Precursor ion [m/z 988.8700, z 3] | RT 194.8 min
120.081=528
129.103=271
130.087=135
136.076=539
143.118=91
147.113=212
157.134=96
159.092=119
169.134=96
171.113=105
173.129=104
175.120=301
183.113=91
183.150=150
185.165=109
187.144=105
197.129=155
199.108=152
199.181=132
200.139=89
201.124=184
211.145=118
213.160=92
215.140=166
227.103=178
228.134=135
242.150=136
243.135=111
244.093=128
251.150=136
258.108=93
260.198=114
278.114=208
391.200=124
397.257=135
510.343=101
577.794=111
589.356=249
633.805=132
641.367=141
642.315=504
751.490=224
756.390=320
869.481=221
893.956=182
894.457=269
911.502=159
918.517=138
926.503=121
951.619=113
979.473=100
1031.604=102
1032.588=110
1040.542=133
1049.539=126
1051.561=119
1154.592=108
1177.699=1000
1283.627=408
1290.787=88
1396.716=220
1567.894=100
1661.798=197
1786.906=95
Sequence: RLEELDLGNNEIYNLPESIGALLHLK as its M+1 isotope (90%)
Modifications: none; Monoisotopic mass: 2962.5764 Da; Bond coverage: 16 of 25; From protein: Leucine-rich repeat-containing protein 1 (LRRC1, Q9BTT6); Precursor neutral mass: 2963.588 Da (M+1 peak); Stretches of unproven order: R1-L5, Y13-N14, P16-E17, S18-I19, G20-L22
What each peak is:
120.081=528 = ?
129.103=271 = y1-H2O
130.087=135 = y1-NH3
136.076=539 = imm. Y
143.118=91 = internal LG-CO
147.113=212 = y1
157.134=96 = ?
159.092=119 = ?
169.134=96 = ?
171.113=105 = internal LG
173.129=104 = internal SI-CO
175.120=301 = ?
183.113=91 = internal SI-H2O
183.150=150 = internal LP-CO
185.165=109 = ?
187.144=105 = ?
197.129=155 = ?
199.108=152 = internal PE-CO
199.181=132 = ?
200.139=89 = internal NL-CO
201.124=184 = internal SI
211.145=118 = internal LP
213.160=92 = ?
215.140=166 = internal LE-CO
227.103=178 = internal PE
228.134=135 = internal NL
242.150=136 = internal IGA
243.135=111 = internal LE
244.093=128 = internal NE
251.150=136 = internal LH
258.108=93 = ?
260.198=114 = y2
278.114=208 = internal YN
391.200=124 = internal IYN
397.257=135 = y3
510.343=101 = y4
577.794=111 = b10++
589.356=249 = y11++
633.805=132 = b11-NH3++
641.367=141 = b5
642.315=504 = b11++
751.490=224 = y7
756.390=320 = b6
869.481=221 = b7
893.956=182 = b15++
894.457=269 = b15++ iso1
911.502=159 = ?
918.517=138 = ?
926.503=121 = b8
951.619=113 = y9
979.473=100 = ?
1031.604=102 = ?
1032.588=110 = ?
1040.542=133 = b9
1049.539=126 = ?
1051.561=119 = ?
1154.592=108 = b10
1177.699=1000 = y11
1283.627=408 = b11
1290.787=88 = y12
1396.716=220 = b12
1567.894=100 = y14
1661.798=197 = ?
1786.906=95 = b15

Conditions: Origin (species): Homo sapiens. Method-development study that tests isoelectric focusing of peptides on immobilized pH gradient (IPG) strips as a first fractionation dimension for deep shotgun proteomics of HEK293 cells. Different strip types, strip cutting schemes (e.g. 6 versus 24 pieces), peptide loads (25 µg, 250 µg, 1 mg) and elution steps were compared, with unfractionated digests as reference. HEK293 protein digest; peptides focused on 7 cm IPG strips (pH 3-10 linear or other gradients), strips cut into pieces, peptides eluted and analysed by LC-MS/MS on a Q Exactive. Sample conditions: run type: fraction series; strain: HEK293; material: cells; dose: 250 µg peptide; fraction: 03. Peptides were generated by digestion with trypsin. Ion dissociation was performed by HCD.